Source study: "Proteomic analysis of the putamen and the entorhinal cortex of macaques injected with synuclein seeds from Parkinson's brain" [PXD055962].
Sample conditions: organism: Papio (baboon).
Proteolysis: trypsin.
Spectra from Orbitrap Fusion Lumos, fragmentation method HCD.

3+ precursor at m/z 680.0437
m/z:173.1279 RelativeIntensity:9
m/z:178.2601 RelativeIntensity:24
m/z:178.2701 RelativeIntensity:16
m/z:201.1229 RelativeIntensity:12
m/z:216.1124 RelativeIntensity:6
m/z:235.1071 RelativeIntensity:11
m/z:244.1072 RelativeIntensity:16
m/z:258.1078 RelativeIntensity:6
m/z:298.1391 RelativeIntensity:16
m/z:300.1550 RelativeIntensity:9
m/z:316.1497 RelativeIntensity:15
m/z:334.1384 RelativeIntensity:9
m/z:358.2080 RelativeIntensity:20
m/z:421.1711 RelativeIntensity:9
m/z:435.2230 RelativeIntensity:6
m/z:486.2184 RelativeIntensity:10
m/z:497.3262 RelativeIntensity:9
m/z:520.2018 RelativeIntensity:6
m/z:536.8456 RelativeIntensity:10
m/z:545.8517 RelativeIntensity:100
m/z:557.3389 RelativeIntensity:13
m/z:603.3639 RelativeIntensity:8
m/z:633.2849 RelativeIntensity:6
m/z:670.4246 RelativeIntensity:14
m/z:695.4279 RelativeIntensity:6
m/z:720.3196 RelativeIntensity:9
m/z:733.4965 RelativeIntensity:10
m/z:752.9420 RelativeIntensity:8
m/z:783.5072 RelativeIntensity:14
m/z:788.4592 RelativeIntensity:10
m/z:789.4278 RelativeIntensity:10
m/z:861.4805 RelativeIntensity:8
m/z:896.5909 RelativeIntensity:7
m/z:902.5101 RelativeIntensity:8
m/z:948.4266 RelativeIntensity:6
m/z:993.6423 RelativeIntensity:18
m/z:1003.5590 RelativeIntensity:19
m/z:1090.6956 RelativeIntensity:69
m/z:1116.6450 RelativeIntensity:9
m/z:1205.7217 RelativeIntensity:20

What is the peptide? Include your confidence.
LSDFADALDPPLLIAKPNK 99%

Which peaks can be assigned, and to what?
358.2080 = y3 | 557.3389 = y5 | 670.4246 = y6 | 783.5072 = y7 | 896.5909 = y8 | 993.6423 = y9 | 497.3262 = y9^2+ | 1090.6956 = y10 | 545.8517 = y10^2+ | 1205.7217 = y11 | 603.3639 = y11^2+ | 695.4279 = y13^2+ | 752.9420 = y14^2+ | 788.4592 = y15^2+ | 201.1229 = b2 | 316.1497 = b3 | 720.3196 = b7 | 948.4266 = b9 | 298.1391 = b3-H2O | 173.1279 = a2 | 258.1078 = int(ADA) | 300.1550 = int(DAL) | 334.1384 = int(DFA) | 421.1711 = int(SDFA)
Likely interfering peptide: GWLTINNIGIMK, charge 2, m/z 680.38; its peaks: 244.1072 = b2 | 789.4278 = y7 | 902.5101 = y8 | 1003.5590 = y9 | 1116.6450 = y10